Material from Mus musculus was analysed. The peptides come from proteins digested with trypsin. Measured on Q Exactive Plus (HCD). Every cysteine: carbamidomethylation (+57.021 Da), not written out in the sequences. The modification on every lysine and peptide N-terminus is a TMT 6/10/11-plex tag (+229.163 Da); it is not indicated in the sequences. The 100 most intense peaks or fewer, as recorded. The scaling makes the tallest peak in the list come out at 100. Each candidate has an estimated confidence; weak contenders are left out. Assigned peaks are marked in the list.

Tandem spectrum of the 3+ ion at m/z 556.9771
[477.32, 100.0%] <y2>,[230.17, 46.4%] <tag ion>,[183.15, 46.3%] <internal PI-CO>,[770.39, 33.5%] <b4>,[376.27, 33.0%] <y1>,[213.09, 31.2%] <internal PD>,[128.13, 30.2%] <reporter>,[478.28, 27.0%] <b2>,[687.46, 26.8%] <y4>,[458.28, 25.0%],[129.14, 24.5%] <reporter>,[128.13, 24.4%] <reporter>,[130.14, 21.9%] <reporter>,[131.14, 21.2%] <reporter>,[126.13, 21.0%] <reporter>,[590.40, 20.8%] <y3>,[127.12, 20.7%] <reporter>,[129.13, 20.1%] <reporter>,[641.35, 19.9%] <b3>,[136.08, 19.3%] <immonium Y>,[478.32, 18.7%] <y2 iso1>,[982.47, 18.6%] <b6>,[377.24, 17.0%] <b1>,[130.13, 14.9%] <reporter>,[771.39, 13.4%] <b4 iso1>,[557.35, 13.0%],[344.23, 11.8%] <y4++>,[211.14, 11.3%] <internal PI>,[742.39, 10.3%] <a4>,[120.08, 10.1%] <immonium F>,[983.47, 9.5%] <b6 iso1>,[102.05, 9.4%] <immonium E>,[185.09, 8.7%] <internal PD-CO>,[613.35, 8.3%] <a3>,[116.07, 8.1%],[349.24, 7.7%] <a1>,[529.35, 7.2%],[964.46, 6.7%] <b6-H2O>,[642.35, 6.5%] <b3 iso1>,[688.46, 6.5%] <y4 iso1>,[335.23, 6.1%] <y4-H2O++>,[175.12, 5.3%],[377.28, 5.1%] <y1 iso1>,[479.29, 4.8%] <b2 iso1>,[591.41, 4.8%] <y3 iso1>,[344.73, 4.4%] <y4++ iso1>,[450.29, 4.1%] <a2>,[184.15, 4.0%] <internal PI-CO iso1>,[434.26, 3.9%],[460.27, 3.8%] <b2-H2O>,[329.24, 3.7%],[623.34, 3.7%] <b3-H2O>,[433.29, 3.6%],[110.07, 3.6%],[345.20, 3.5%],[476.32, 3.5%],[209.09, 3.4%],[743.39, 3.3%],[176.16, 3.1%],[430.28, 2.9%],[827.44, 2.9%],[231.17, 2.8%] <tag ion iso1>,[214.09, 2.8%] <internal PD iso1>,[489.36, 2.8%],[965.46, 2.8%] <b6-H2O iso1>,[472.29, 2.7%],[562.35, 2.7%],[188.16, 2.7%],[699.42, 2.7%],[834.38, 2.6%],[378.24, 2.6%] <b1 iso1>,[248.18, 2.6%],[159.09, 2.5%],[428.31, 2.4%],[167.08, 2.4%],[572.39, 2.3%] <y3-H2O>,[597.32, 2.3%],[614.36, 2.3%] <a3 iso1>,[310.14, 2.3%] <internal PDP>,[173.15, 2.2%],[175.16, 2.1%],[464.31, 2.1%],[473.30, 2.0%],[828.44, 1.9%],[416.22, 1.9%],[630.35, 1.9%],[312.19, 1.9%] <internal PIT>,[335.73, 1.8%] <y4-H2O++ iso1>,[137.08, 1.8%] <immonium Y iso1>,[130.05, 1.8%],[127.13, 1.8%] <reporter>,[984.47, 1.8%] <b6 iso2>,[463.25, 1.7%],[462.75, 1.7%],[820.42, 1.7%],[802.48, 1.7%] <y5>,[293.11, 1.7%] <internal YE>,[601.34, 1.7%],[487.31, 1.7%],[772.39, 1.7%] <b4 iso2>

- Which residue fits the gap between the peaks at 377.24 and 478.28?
  Observed difference: 101.04. Matching residue: threonine (T). Residue mass: 101.05.

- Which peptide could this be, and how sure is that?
  FTYEPDPITK
Confidence in the match: 99%
Lower-ranked matches: -

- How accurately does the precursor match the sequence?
  Error in ppm: -4.9 (calculated m/z 556.9798).

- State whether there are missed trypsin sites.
  Zero.